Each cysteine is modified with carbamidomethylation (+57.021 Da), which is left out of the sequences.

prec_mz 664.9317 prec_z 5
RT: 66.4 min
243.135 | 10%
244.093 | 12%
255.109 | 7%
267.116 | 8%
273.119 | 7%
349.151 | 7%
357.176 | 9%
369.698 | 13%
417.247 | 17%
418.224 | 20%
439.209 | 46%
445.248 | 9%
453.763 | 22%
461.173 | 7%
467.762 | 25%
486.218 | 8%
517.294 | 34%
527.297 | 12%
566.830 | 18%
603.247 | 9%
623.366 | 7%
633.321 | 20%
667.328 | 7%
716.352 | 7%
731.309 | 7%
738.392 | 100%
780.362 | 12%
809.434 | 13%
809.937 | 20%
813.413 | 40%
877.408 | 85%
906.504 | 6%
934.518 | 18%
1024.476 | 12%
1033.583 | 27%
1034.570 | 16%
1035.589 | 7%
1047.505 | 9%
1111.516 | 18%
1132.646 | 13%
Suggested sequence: AAIRDPNPVVVLENELMYGQSFPM(ox)SEAAQK [90%]
Calculated mass: 3319.6217 Da | Precursor mass error: +0.1 ppm | Backbone bonds with an ion: 14 of 29 | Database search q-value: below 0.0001
What each peak is:
417.25 → y4
633.32 → y6
780.36 → y7
877.41 → y8
439.21 → y8^2
1024.48 → y9
1111.52 → y10
527.30 → b5
738.39 → b7
369.70 → b7^2
418.22 → b8^2
934.52 → b9
467.76 → b9^2
1033.58 → b10
517.29 → b10^2
1132.65 → b11
566.83 → b11^2
623.37 → b12^2
809.43 → b15^2
813.41 → y8-CH4SO
243.14 → int(LE)
244.09 → int(EN)
255.11 → int(GQS-H2O)
273.12 → int(GQS)
349.15 → int(YGQ)
357.18 → int(LEN)
461.17 → int(PM(ox)SE)
486.22 → int(LENE)
603.25 → int(PM(ox)SEAA)
809.94 → b15^2 iso1

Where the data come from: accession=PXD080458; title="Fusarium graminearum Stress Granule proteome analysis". The sample is from Fusarium graminearum. Sample details: extract: stress granule-enriched fraction. Digestion protease: trypsin. Spectra from Q Exactive.